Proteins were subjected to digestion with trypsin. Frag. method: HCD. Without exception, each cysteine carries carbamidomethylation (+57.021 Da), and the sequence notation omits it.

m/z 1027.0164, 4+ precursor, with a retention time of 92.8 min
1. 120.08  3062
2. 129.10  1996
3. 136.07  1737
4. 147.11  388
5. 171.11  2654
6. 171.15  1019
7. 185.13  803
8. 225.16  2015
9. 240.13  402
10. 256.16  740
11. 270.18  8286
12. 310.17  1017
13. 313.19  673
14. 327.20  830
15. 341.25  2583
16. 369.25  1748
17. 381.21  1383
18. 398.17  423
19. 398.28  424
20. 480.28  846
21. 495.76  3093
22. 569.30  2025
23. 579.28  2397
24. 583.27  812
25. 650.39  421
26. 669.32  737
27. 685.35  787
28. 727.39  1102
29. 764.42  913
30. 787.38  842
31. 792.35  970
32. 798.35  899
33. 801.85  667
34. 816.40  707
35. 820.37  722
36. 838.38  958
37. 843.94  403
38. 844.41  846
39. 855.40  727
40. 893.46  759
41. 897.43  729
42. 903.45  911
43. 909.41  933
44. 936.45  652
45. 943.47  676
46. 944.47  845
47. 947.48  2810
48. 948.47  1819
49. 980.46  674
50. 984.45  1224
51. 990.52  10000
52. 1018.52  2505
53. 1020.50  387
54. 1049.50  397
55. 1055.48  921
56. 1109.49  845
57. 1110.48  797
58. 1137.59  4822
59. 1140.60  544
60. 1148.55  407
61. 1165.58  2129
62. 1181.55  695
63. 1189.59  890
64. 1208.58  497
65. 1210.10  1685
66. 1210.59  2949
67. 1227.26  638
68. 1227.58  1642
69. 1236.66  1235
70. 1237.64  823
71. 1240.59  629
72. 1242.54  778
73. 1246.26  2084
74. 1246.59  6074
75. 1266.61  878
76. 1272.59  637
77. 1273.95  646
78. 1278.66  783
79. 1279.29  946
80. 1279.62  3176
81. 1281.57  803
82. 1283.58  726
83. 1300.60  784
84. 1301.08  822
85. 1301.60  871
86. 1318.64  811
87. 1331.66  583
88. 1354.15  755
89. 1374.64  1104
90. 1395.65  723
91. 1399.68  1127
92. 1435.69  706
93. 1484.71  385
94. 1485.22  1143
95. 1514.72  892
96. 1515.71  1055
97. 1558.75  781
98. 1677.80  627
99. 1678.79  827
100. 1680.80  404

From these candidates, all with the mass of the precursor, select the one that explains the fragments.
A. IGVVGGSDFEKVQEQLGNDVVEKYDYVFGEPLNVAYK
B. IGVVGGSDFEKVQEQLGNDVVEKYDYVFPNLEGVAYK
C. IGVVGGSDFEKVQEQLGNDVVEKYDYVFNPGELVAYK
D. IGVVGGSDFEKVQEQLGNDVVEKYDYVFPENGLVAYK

Candidate D, IGVVGGSDFEKVQEQLGNDVVEKYDYVFPENGLVAYK. Per candidate, the matched b and y ions number 22 for A, 23 for B, 22 for C and 25 for D.

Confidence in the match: very strong
Interpreted peaks:
y(1): 147.11
y(2): 310.17
y(3): 381.21
y(4): 480.28
y(6): 650.39
y(7): 764.42
y(8): 893.46
y(9): 990.52
y(9)++: 495.76
y(10): 1137.59
y(10)++: 569.30
y(11): 1236.66
y(14): 1677.80
y(15)++: 903.45
y(21)++: 1210.10
y(22)++: 1266.61
y(32)+++: 1227.26
y(33)+++: 1246.26
y(34)+++: 1279.29
b(2): 171.11
b(3): 270.18
b(4): 369.25
b(8): 685.35
b(15)++: 787.38
b(16)++: 843.94
b(27)++: 1484.71
y(1)-H2O: 129.10
a(4): 341.25
internal-GVV: 256.16
internal-GVVG: 313.19
immonium F: 120.08
immonium Y: 136.07
y(33)+++ M+1: 1246.59
y(34)+++ M+1: 1279.62
b(27)++ M+1: 1485.22